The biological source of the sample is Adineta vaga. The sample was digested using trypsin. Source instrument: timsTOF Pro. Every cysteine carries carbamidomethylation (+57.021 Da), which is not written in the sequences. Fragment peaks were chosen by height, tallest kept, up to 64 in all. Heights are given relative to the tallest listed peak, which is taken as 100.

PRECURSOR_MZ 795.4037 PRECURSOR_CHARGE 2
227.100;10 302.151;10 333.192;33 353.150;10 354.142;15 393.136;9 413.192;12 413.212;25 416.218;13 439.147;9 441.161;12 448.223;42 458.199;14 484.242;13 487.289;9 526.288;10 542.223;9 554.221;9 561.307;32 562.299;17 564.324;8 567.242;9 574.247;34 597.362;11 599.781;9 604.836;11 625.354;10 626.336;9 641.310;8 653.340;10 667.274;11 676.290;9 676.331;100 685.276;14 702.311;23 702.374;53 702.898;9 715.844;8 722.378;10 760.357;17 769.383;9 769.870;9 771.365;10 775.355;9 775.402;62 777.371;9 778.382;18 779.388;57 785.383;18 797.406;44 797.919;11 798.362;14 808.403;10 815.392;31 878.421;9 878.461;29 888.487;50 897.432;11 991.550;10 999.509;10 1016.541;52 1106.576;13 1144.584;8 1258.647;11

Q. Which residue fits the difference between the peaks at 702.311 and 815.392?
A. Measured gap 113.081 versus residue mass 113.084: a match to leucine or isoleucine (L/I).

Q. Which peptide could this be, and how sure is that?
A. (ac)-TTSNQQLVDLDWK
Reliability: fairly high, 90%

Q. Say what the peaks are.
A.
y(2) 333.192
y(3) 448.223
y(4) 561.307
y(5) 676.331
y(6) 775.402
y(7) 888.487
y(8) 1016.541
y(9) 1144.584
y(10) 1258.647
b(5) 574.247
b(6) 702.311
b(7) 815.392
y(8)-NH3 999.509
b(2)-H2O 227.100
b(6)-NH3 685.276
b(7)-NH3 798.362
b(8)-NH3 897.432
internal SNQQ 458.199

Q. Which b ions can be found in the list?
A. b5, b6 and b7.

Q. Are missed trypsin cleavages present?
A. No missed cleavages.

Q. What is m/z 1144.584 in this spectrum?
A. m/z: 1144.584 | Ion: y(9) | Description: the last 9 residues (QQLVDLDWK), charge 1+

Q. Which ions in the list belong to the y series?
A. y2, y3, y4, y5, y6, y7, y8, y9 and y10.